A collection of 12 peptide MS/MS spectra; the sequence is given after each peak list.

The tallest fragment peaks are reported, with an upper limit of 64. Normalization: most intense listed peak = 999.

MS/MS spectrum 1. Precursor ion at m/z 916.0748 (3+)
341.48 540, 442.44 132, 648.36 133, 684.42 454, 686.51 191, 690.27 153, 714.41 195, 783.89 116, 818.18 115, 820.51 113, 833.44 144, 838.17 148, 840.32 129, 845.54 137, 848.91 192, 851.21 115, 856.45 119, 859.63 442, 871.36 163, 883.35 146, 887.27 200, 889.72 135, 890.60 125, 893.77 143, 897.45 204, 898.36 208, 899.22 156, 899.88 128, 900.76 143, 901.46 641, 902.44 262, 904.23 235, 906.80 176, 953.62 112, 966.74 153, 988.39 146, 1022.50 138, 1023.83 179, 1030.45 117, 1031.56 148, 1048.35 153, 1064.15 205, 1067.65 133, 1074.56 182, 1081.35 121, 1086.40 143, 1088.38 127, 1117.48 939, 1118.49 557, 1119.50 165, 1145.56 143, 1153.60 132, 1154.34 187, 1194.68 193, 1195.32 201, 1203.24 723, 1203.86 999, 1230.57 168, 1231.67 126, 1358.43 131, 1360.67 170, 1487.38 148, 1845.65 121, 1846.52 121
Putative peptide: (pyro)-QFPTNLC(mmts)FTNYETQEPSNYVPPK
Probability: 99%
Other candidates: none found
Elemental formula: C124H176N28O39S2; Monoisotopic mass: 2745.2091 Da; Precursor error: -2.4 ppm; Protein: PDZ and LIM domain protein Zasp (BEMITA_LOCUS6329, A0A9P0CF36); Protein positions: 690-712; Observed mass: 2745.203 Da
Assigned peaks: 341.48 y3+; 901.46 y8+; 1030.45 y9+; 1088.38 y18++; 1145.56 y19++; 684.42 b6+; 1081.35 b9+; 1358.43 b11+; 1845.65 b15+; 1154.34 b19++; 1203.86 b20++; 1194.68 b20-H2O++; 833.44 b7+ or y14++; 902.44 y8+ iso1; 1846.52 b15+ iso1

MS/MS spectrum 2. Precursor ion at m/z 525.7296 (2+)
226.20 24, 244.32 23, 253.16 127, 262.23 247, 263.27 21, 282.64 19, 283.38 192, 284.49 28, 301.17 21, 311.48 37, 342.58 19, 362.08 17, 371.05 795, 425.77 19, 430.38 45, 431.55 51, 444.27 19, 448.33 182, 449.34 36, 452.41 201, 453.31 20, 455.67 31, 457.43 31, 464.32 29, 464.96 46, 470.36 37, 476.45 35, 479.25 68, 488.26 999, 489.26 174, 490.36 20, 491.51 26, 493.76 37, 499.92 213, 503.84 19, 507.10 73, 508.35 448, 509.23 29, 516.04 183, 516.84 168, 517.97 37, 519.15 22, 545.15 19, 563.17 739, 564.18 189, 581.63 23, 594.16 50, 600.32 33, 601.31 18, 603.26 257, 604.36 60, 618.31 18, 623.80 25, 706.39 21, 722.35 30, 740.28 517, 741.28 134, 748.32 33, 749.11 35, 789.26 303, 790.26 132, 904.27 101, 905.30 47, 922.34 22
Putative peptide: FYHDPEDK
Probability: 99%
Other candidates: none found
Elemental formula: C48H63N11O16; Monoisotopic mass: 1049.4454 Da; Precursor error: -0.7 ppm; Protein: Calreticulin (BEMITA_LOCUS9608, A0A7S5LJX4); Protein positions: 55-62; Observed mass: 1049.445 Da
Assigned peaks: 262.23 y2+; 488.26 y4+; 603.26 y5+; 740.28 y6+; 371.05 y6++; 452.41 y7++; 448.33 b3+; 563.17 b4+; 789.26 b6+; 904.27 b7+; 722.35 y6-H2O+; 545.15 b4-H2O+; 449.34 b3+ iso1; 489.26 y4+ iso1; 564.18 b4+ iso1; 604.36 y5+ iso1; 741.28 y6+ iso1; 790.26 b6+ iso1; 905.30 b7+ iso1

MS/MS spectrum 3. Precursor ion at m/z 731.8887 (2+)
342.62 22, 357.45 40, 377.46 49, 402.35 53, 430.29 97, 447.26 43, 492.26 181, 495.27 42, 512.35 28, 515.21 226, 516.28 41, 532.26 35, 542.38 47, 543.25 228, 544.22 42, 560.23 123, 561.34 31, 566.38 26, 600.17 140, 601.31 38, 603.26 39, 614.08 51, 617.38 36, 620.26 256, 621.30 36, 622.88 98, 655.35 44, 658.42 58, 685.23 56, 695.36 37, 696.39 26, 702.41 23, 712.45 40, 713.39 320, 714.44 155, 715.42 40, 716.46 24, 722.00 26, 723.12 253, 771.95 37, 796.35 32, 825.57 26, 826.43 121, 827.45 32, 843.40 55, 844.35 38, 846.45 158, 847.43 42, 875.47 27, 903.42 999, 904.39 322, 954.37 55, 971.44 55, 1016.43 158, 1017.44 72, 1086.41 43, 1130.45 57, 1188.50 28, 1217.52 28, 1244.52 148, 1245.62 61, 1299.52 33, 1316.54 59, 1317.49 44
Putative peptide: FAGGNLGILQDMVK
Probability: 99%
Other candidates: none found
Elemental formula: C65H107N17O19S; Monoisotopic mass: 1461.7650 Da; Precursor error: -1.5 ppm; Protein: Trifunctional enzyme subunit alpha, mitochondrial (BEMITA_LOCUS118, A0AAI8Y632); Protein positions: 622-635; Observed mass: 1461.763 Da
Assigned peaks: 492.26 y4+; 620.26 y5+; 846.45 y7+; 903.42 y8+; 1016.43 y9+; 1130.45 y10+; 1244.52 y12+; 622.88 y12++; 658.42 y13++; 447.26 b5+; 560.23 b6+; 617.38 b7+; 843.40 b9+; 971.44 b10+; 1086.41 b11+; 1217.52 b12+; 1316.54 b13+; 603.26 y5-NH3+; 430.29 b5-NH3+; 543.25 b6-NH3+; 600.17 b7-NH3+; 712.45 b8-H2O+; 713.39 b8-NH3+; 826.43 b9-NH3+; 954.37 b10-NH3+; 1299.52 b13-NH3+; 532.26 a6+; 723.12 precursor-H2O++; 544.22 b6-NH3+ iso1; 561.34 b6+ iso1; 601.31 b7-NH3+ iso1; 621.30 y5+ iso1; 714.44 b8-NH3+ iso1; 827.45 b9-NH3+ iso1; 844.35 b9+ iso1; 847.43 y7+ iso1; 904.39 y8+ iso1; 1017.44 y9+ iso1; 1245.62 y12+ iso1; 1317.49 b13+ iso1

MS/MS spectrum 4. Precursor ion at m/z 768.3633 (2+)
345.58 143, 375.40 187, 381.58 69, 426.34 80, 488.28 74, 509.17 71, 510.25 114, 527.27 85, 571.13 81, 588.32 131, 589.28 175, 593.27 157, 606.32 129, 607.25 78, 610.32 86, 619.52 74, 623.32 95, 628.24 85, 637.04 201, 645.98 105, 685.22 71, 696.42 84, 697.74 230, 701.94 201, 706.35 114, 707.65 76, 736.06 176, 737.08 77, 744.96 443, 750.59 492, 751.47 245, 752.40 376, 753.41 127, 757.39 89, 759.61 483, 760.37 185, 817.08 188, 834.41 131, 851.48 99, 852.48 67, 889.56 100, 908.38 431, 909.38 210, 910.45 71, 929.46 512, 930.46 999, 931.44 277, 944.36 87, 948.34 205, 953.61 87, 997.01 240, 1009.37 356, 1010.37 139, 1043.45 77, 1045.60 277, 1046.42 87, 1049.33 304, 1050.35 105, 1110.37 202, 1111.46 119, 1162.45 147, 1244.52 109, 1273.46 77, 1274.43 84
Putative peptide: FDYTTGVEIESFK
Probability: 99%
Other candidates: none found
Elemental formula: C71H102N14O24; Monoisotopic mass: 1534.7191 Da; Precursor error: -4.6 ppm; Protein: Serine-threonine kinase receptor-associated protein (BEMITA_LOCUS4487, A0A9P0F122); Protein positions: 285-297; Observed mass: 1534.712 Da
Assigned peaks: 510.25 y4+; 623.32 y5+; 752.40 y6+; 851.48 y7+; 908.38 y8+; 1009.37 y9+; 1110.37 y10+; 1273.46 y11+; 527.27 b4+; 628.24 b5+; 685.22 b6+; 606.32 y5-NH3+; 834.41 y7-NH3+; 509.17 b4-H2O+; 426.34 y7++ or b3+; 759.61 precursor-H2O++; 753.41 y6+ iso1; 852.48 y7+ iso1; 909.38 y8+ iso1; 1010.37 y9+ iso1; 1111.46 y10+ iso1

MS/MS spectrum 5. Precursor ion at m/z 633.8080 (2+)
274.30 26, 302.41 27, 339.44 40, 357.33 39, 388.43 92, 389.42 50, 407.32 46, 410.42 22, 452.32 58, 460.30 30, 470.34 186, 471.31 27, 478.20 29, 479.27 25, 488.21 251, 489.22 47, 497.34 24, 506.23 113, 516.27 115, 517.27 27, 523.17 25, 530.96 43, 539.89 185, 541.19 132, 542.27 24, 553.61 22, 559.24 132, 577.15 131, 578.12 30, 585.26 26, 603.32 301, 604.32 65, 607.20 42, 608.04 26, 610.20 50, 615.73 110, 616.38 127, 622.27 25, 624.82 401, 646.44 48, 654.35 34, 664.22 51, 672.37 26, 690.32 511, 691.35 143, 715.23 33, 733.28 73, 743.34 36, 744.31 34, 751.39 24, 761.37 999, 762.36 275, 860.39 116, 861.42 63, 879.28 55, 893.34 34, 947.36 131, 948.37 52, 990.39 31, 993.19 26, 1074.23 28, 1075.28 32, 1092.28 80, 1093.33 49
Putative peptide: STMSVASSQNVR
Probability: 99%
Other candidates: none found
Elemental formula: C49H87N17O20S; Monoisotopic mass: 1265.6034 Da; Precursor error: -1.5 ppm; Protein: PDZ and LIM domain protein Zasp (BEMITA_LOCUS6329, A0A9P0CF36); Protein positions: 583-594; Observed mass: 1265.601 Da
Assigned peaks: 274.30 y2+; 516.27 y4+; 603.32 y5+; 690.32 y6+; 761.37 y7+; 860.39 y8+; 947.36 y9+; 539.89 y10++; 506.23 b5+; 577.15 b6+; 664.22 b7+; 751.39 b8+; 879.28 b9+; 585.26 y5-H2O+; 672.37 y6-H2O+; 743.34 y7-H2O+; 488.21 b5-H2O+; 559.24 b6-H2O+; 733.28 b8-H2O+; 478.20 a5+; 624.82 precursor-H2O++; 489.22 b5-H2O+ iso1; 517.27 y4+ iso1; 578.12 b6+ iso1; 604.32 y5+ iso1; 691.35 y6+ iso1; 762.36 y7+ iso1; 948.37 y9+ iso1

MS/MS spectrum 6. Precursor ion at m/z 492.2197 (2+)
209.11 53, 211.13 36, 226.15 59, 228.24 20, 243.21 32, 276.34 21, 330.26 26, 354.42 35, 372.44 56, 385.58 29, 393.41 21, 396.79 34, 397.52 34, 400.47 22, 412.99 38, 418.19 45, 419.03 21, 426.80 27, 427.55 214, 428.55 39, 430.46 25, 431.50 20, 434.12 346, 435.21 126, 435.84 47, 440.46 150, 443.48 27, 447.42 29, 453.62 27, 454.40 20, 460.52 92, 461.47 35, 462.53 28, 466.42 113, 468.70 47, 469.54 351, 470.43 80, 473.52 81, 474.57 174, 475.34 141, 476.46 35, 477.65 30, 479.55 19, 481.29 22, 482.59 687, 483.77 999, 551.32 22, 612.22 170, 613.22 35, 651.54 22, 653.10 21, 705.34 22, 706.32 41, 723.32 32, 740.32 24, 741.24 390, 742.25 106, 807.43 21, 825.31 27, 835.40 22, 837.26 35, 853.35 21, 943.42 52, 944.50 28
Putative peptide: NKESQC(mmts)TK
Probability: 98%
Other candidates: none found
Elemental formula: C37H66N12O15S2; Monoisotopic mass: 982.4212 Da; Precursor error: +3.7 ppm; Protein: Protein BCCIP homolog (BEMITA_LOCUS7196, A0A9P0F3L2); Protein positions: 112-119; Observed mass: 982.425 Da
Assigned peaks: 612.22 y5+; 741.24 y6+; 243.21 b2+; 837.26 b7+; 723.32 y6-H2O+; 226.15 b2-NH3+; 613.22 y5+ iso1; 742.25 y6+ iso1

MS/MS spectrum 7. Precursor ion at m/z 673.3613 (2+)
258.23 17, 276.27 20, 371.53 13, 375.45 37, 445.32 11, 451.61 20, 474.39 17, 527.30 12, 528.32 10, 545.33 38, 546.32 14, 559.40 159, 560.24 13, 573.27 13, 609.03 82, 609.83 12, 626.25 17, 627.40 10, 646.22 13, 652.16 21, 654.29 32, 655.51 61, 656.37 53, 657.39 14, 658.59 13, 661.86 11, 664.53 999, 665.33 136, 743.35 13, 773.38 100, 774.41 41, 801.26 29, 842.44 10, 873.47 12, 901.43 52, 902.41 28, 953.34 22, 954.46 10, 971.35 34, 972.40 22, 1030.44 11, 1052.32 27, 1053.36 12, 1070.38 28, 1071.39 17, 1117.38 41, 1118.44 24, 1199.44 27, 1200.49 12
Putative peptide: EVSEKVEAVVEK
Probability: 99%
Other candidates: none found
Elemental formula: C58H100N14O22; Monoisotopic mass: 1344.7137 Da; Precursor error: -4.2 ppm; Protein: Uncharacterized protein (BEMITA_LOCUS14304, A0A9P0CFS5); Protein positions: 223-234; Observed mass: 1344.708 Da
Assigned peaks: 276.27 y2+; 773.38 y7+; 901.43 y8+; 1117.38 y10+; 559.40 y10++; 609.03 y11++; 801.26 b7+; 971.35 b9+; 1070.38 b10+; 654.29 b6-H2O+; 953.34 b9-H2O+; 1052.32 b10-H2O+; 664.53 precursor-H2O++; 774.41 y7+ iso1; 902.41 y8+ iso1; 972.40 b9+ iso1; 1071.39 b10+ iso1; 1118.44 y10+ iso1

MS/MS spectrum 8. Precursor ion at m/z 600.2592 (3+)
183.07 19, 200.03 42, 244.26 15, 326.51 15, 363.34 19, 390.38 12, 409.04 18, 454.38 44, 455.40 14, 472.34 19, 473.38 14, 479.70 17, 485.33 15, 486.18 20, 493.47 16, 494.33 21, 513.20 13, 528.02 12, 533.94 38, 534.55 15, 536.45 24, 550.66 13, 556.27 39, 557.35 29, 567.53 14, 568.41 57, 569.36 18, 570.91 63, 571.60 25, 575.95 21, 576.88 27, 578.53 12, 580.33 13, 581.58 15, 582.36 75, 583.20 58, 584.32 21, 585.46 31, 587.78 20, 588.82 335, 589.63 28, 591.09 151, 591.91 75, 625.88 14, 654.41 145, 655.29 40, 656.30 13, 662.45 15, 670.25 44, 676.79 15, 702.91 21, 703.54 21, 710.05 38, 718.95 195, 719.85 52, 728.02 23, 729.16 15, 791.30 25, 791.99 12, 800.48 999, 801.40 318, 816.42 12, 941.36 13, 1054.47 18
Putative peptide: AQYEGDGFDKGHC(mmts)GLR
Probability: 99%
Other candidates: none found
Elemental formula: C75H111N23O25S2; Monoisotopic mass: 1797.7563 Da; Precursor error: -0.3 ppm; Protein: Ig-like domain-containing protein (BEMITA_LOCUS3195, A0A9P0A3Z6); Protein positions: 24-39; Observed mass: 1797.756 Da
Assigned peaks: 494.33 y4+; 568.41 y10++; 654.41 y12++; 800.48 y14++; 200.03 b2+; 556.27 b10++; 728.02 b13++; 670.25 y6-H2O+; 718.95 y13++ or b13-H2O++

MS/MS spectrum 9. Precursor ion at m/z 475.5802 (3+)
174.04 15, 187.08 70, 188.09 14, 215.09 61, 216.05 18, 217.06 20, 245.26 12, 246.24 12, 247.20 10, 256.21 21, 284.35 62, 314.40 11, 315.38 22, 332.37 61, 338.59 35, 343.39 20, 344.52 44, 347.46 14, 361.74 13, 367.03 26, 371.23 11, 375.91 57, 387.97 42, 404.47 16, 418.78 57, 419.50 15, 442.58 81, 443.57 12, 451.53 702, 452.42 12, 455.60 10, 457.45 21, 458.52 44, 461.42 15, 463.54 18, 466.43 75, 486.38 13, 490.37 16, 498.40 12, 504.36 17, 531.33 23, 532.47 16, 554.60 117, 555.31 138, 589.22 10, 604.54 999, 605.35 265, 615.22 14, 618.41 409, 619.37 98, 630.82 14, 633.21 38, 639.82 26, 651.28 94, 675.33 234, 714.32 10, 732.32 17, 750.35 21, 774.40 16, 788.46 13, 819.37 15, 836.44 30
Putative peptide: STVSEFVGQELTK
Probability: 90%
Other candidates: none found
Elemental formula: C62H101N15O23; Monoisotopic mass: 1423.7195 Da; Precursor error: -0.5 ppm; Protein: Electron transfer flavoprotein subunit alpha (BEMITA_LOCUS13043, A0A9P0AMY5); Protein positions: 199-211; Observed mass: 1423.719 Da
Assigned peaks: 618.41 y5+; 675.33 y6+; 387.97 y7++; 651.28 b6+; 750.35 b7+; 375.91 b7++; 639.82 b12++; 633.21 b6-H2O+; 619.37 y5+ iso1

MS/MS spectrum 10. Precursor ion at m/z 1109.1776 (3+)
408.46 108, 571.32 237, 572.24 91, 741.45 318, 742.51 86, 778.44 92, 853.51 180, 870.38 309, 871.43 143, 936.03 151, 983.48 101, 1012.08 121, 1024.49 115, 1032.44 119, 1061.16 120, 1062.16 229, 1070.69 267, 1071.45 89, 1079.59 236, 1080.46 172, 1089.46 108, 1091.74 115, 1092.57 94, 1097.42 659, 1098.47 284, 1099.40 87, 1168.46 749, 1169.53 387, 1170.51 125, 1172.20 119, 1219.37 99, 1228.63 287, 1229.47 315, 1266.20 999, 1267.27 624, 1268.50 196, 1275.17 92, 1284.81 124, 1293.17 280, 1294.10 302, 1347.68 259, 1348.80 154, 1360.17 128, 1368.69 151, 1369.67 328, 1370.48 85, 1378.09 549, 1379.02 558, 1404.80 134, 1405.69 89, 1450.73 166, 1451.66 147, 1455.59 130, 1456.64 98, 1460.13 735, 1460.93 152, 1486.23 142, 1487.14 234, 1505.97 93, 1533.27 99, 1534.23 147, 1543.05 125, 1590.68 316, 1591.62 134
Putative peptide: GGVTPIKDQGAC(mmts)GSC(mmts)WAFSTVANIEGLYFNK
Probability: 90%
Other candidates: none found
Elemental formula: C146H221N37O44S4; Monoisotopic mass: 3324.5076 Da; Precursor error: +1.0 ppm; Protein: Uncharacterized protein (BEMITA_LOCUS12242, A0A9P0AMU5); Protein positions: 149-179; Observed mass: 3324.511 Da
Assigned peaks: 571.32 y4+; 741.45 y6+; 870.38 y7+; 983.48 y8+; 1097.42 y9+; 1168.46 y10+; 1368.69 y12+; 1455.59 y13+; 1505.97 y27++; 1024.49 b11+; 936.03 b18++; 1079.59 b21++; 1172.20 b23++; 1228.63 b24++; 1293.17 b25++; 1378.09 b27++; 1460.13 b28++; 1533.27 b29++; 1590.68 b30++; 1450.73 b28-H2O++; 572.24 y4+ iso1; 742.51 y6+ iso1; 871.43 y7+ iso1; 1098.47 y9+ iso1; 1169.53 y10+ iso1; 1456.64 y13+ iso1

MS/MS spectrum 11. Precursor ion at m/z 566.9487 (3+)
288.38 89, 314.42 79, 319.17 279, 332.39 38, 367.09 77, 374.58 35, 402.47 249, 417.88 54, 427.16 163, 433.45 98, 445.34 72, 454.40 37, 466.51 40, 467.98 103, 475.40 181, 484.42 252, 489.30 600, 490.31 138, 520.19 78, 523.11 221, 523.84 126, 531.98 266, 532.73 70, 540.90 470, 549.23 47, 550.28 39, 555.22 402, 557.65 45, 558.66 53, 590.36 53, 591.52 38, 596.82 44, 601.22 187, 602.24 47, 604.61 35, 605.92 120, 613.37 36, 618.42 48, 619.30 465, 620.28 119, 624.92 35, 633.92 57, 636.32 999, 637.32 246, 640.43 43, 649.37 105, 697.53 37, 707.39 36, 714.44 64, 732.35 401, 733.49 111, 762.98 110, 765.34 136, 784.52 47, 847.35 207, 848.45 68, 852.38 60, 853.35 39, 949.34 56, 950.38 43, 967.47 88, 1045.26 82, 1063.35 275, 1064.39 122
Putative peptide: LGDFSVIDSEFSNIR
Probability: 99%
Other candidates: none found
Elemental formula: C75H115N19O26; Monoisotopic mass: 1697.8261 Da; Precursor error: -1.1 ppm; Protein: SHSP domain-containing protein (BEMITA_LOCUS8187, A0A9P0F2N6); Protein positions: 13-27; Observed mass: 1697.824 Da
Assigned peaks: 489.30 y4+; 636.32 y5+; 765.34 y6+; 852.38 y7+; 427.16 y7++; 967.47 y8+; 484.42 y8++; 540.90 y9++; 590.36 y10++; 633.92 y11++; 707.39 y12++; 520.19 b5+; 619.30 b6+; 732.35 b7+; 847.35 b8+; 467.98 b9++; 605.92 b11++; 649.37 b12++; 762.98 b14++; 475.40 y8-H2O++; 601.22 b6-H2O+; 596.82 b11-H2O++; 490.31 y4+ iso1; 602.24 b6-H2O+ iso1; 620.28 b6+ iso1; 637.32 y5+ iso1; 733.49 b7+ iso1; 848.45 b8+ iso1; 853.35 y7+ iso1

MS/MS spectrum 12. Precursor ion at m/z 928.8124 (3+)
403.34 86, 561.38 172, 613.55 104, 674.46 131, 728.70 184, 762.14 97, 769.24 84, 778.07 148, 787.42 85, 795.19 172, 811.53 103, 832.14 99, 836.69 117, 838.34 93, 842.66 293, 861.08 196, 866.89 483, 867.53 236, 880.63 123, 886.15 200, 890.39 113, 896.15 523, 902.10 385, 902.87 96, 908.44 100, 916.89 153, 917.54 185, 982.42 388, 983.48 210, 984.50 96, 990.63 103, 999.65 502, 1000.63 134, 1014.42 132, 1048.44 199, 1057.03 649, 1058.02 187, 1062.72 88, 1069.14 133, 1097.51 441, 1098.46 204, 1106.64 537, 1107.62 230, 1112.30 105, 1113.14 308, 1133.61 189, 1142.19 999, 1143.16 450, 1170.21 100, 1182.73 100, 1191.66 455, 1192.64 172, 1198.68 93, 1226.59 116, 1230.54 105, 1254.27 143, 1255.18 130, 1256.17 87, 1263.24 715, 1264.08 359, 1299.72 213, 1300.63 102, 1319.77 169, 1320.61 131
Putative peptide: VSSEVAVDKVSEVTEKDGNHITAEIK
Probability: 99%
Other candidates: none found
Elemental formula: C118H198N32O45; Monoisotopic mass: 2783.4189 Da; Precursor error: -1.3 ppm; Protein: Putative glutamic acid-rich protein (A0A7S5HG48); Protein positions: 4-29; Observed mass: 2783.415 Da
Assigned peaks: 561.38 y5+; 674.46 y6+; 811.53 y7+; 982.42 y9+; 1097.51 y10+; 613.55 y11++; 728.70 y13++; 778.07 y14++; 886.15 y16++; 999.65 y18++; 1057.03 y19++; 1106.64 y20++; 1142.19 y21++; 1191.66 y22++; 1299.72 y24++; 866.89 y24+++; 896.15 y25+++; 403.34 b4+; 787.42 b8+; 1014.42 b10+; 1230.54 b12+; 902.10 b17++; 1198.68 b23++; 1263.24 b24++; 1319.77 b25++; 908.44 y8-NH3+; 1254.27 b24-H2O++; 842.66 y15++ or b24+++; 983.48 y9+ iso1; 1098.46 y10+ iso1

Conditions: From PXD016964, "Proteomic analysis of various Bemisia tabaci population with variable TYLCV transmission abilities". Taxon: Bemisia tabaci. The sample: material: whole adult insects; medium: cotton seedlings. The peptides come from proteins digested with trypsin. Instrument | LTQ Orbitrap Velos. Fragment tolerance: 0.5 m/z.